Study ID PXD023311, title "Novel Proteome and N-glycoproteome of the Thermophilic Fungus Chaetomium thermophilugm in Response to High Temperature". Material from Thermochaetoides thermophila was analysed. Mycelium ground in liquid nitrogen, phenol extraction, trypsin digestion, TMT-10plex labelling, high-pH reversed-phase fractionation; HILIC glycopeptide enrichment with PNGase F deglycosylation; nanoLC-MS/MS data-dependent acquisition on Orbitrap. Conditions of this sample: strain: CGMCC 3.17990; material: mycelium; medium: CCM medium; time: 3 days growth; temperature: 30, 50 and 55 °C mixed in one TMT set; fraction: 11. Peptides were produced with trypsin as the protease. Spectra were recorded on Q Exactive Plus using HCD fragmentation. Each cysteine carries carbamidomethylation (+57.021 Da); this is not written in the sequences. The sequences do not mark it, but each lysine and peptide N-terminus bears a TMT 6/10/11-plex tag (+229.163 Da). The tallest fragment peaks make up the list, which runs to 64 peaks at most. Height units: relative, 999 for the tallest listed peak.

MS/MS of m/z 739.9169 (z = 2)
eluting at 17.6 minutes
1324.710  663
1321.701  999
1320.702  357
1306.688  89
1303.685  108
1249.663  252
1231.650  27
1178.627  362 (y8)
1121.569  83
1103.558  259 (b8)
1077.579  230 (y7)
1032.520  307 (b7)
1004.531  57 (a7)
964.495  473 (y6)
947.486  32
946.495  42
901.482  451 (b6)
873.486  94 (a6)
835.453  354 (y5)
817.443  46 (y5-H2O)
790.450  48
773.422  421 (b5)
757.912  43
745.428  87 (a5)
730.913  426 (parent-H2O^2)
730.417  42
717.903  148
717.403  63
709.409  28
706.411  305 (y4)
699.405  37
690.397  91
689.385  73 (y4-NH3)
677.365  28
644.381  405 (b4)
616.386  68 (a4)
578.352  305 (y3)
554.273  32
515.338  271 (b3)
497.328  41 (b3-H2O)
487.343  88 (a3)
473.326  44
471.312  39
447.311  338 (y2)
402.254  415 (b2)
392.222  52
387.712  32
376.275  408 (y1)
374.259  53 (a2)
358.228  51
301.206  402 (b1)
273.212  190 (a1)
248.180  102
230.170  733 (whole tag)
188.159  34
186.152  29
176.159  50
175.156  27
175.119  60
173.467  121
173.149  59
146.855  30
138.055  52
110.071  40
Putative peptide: ATIEEQMAK, probability 99%
PTMs: only the fixed ones | Formula: C58[13C]8H113N13[15N]2O20S | Mass error: -1.6 ppm | Cleavages seen: 8 of 8 | Precursor neutral mass: 1477.819 Da | Order taken from the database: none